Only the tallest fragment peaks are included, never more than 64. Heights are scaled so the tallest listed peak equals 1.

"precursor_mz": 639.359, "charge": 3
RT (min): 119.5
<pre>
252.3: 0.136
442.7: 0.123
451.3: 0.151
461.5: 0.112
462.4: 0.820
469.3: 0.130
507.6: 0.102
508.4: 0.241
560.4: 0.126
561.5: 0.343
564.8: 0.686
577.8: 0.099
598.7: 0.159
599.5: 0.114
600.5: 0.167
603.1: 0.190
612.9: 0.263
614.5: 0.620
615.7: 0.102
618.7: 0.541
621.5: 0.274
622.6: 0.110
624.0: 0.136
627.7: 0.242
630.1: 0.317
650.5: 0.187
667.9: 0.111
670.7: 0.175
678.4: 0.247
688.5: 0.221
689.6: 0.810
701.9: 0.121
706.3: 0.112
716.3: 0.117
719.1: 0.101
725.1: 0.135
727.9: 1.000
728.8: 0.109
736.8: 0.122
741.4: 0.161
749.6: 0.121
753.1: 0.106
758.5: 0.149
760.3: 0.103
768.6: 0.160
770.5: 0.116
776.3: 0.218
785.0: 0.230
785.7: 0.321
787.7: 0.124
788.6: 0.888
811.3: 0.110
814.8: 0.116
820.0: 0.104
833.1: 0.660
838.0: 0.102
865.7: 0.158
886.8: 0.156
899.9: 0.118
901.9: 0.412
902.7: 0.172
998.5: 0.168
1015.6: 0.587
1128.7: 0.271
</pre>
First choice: LNNDDSVSGILVQVPLPK[+8.0142] (prob. 0.99)
PTMs: a heavy SILAC label on K18 | Molecular formula: C78[13C]6H142N20[15N]2O28 | Calculated monoisotopic mass: 1915.0506 Da | Intensity explained: 48% | Cleavages seen: 7 of 17 | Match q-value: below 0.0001 | Protein: Bifunctional protein FolD (folD, A6QFS2) | Precursor neutral mass: 1915.055 Da
Annotated peaks:
- 252.3: y2
- 462.4: y4
- 561.5: y5
- 564.8: b11^2+
- 614.5: b12^2+
- 678.4: b13^2+
- 689.6: y6
- 719.1: b14-18^2+
- 727.9: b14^2+
- 741.4: b7-17
- 758.5: b7
- 788.6: y7
- 833.1: b16^2+
- 1015.6: b10
- 1128.7: b11

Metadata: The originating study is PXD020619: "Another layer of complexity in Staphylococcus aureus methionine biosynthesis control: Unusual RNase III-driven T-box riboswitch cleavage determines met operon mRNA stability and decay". Material from Staphylococcus aureus subsp. aureus str. Newman was analysed. Proteins were digested with trypsin. Fragment ions were generated by CID. Fragment masses are of low resolution, good to about 0.5 m/z.